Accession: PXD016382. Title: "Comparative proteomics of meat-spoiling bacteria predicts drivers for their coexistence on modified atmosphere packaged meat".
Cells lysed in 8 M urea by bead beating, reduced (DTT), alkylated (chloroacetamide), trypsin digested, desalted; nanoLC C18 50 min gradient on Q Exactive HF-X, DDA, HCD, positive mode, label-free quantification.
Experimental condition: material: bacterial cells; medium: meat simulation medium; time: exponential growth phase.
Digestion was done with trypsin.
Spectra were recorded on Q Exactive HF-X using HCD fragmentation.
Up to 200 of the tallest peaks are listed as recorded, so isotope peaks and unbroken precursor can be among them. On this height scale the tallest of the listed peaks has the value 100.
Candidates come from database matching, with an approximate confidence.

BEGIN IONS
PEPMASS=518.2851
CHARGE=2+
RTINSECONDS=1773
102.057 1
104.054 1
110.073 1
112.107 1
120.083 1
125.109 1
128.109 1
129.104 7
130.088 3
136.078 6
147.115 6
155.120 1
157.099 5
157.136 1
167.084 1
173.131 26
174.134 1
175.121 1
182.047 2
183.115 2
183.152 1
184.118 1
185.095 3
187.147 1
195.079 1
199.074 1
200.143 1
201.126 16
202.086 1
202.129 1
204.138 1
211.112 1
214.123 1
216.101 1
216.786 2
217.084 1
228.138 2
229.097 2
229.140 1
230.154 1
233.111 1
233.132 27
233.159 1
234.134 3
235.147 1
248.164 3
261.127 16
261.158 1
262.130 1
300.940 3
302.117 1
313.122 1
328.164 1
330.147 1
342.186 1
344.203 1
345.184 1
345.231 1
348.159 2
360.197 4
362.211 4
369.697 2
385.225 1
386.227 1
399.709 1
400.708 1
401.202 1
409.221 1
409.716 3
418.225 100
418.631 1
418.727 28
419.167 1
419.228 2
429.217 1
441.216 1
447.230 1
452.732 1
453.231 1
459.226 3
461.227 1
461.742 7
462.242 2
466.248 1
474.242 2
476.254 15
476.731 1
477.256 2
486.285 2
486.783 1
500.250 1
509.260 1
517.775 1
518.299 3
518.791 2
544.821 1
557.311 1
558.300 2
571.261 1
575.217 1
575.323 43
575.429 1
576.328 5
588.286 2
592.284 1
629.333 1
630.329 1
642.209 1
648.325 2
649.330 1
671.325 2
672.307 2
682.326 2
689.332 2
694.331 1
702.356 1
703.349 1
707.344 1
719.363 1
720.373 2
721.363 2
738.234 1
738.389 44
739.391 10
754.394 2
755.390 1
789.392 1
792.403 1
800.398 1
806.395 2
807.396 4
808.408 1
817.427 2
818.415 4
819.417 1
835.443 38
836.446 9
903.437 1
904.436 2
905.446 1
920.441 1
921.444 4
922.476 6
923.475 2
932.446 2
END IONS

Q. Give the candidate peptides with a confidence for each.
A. ISPYVNNTK
Certainty: 99%

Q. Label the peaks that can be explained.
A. 129.10 is y1-H2O, 130.09 is y1-NH3, 136.08 is immonium Y, 147.12 is y1, 157.10 is int(SP-CO), 167.08 is int(SP-H2O), 173.13 is a2, 174.13 is a2 isotope, 183.12 is b2-H2O, 184.12 is b2-H2O isotope, 185.10 is int(SP), 201.13 is b2, 202.13 is b2 isotope, 214.12 is int(VN), 216.10 is int(NT), 229.10 is int(NN), 230.15 is y2-H2O, 233.13 is int(PY-CO), 234.13 is int(PY-CO) isotope, 248.16 is y2, 261.13 is int(PY), 262.13 is int(PY) isotope, 328.16 is int(VNN), 330.15 is int(NNT), 345.18 is y3-NH3, 348.16 is int(SPY), 360.20 is int(PYV), 362.21 is y3, 369.70 is y6²⁺, 409.22 is y7-H2O²⁺, 409.72 is y7-NH3²⁺, 418.23 is y7²⁺, 418.73 is y7²⁺ isotope, 419.23 is y7²⁺ 2nd isotope, 429.22 is int(VNNT), 447.23 is int(SPYV), 452.73 is y8-H2O²⁺, 453.23 is y8-H2O²⁺ isotope, 459.23 is y4-NH3, 461.74 is y8²⁺, 462.24 is y8²⁺ isotope, 474.24 is int(PYVN), 476.25 is y4, 477.26 is y4 isotope, 557.31 is y5-H2O, 558.30 is y5-NH3, 575.32 is y5, 576.33 is y5 isotope, 588.29 is int(PYVNN), 689.33 is int(PYVNNT), 720.37 is y6-H2O, 721.36 is y6-NH3, 738.39 is y6, 739.39 is y6 isotope, 817.43 is y7-H2O, 818.42 is y7-NH3, 819.42 is y7-NH3 isotope, 835.44 is y7, 836.45 is y7 isotope, 922.48 is y8, 923.48 is y8 isotope

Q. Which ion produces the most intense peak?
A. The peak at m/z 418.225 comes from y7²⁺, that is, the last 7 residues (PYVNNTK), charge 2+.

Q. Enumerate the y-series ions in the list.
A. y1, y2, y3, y4, y5, y6, y7 and y8.

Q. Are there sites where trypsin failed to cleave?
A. There are none.